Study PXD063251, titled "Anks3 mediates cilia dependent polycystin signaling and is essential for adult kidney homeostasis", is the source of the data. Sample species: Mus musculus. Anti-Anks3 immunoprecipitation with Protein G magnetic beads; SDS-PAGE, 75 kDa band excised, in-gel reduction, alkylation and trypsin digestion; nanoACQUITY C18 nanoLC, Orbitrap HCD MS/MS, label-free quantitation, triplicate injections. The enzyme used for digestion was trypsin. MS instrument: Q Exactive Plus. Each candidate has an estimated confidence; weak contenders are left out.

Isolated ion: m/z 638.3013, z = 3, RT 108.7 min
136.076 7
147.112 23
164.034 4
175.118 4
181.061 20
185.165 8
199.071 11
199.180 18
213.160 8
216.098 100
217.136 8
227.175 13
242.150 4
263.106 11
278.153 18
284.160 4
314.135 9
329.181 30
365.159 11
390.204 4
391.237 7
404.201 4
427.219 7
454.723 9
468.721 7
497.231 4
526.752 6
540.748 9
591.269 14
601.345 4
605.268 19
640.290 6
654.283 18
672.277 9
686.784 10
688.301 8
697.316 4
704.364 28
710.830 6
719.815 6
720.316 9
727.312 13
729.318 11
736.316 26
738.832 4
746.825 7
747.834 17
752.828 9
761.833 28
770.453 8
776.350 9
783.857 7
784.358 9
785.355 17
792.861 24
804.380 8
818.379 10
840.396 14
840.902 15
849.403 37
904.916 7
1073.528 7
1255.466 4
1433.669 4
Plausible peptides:
1) SQLIVVEEGSEPSELMK + a calcium ion in place of two protons (+37.947 Da) (site open)	very likely
From protein: Scinderin (Scin, Q60604)
Explained peaks:
136.076 7 ?
147.112 23 y1
164.034 4 ?
175.118 4 ?
181.061 20 ?
185.165 8 int. IV-CO
199.071 11 b2-NH3
199.180 18 int. LI-CO
213.160 8 int. IV
216.098 100 b2
217.136 8 ?
227.175 13 int. LI
242.150 4 int. QL
263.106 11 ?
278.153 18 y2
284.160 4 ?
314.135 9 int. SEP
329.181 30 b3
365.159 11 ?
390.204 4 ?
391.237 7 y3
404.201 4 ?
427.219 7 int. PSEL
454.723 9 ?
468.721 7 ?
497.231 4 ?
526.752 6 ?
540.748 9 ?
591.269 14 ?
601.345 4 ?
605.268 19 ?
640.290 6 ?
654.283 18 ?
672.277 9 ?
686.784 10 y12++
688.301 8 ?
697.316 4 ?
704.364 28 y6
710.830 6 ?
719.815 6 ?
720.316 9 ?
727.312 13 y13-H2O++
729.318 11 ?
736.316 26 y13++
738.832 4 ?
746.825 7 ?
747.834 17 ?
752.828 9 ?
761.833 28 ?
770.453 8 ?
776.350 9 ?
783.857 7 y14-H2O++
784.358 9 y14-H2O++ 13C
785.355 17 ?
792.861 24 y14++
804.380 8 ?
818.379 10 ?
840.396 14 y15-H2O++
840.902 15 y15-H2O++ 13C
849.403 37 y15++
904.916 7 y16-NH3++
1073.528 7 ?
1255.466 4 ?
1433.669 4 ?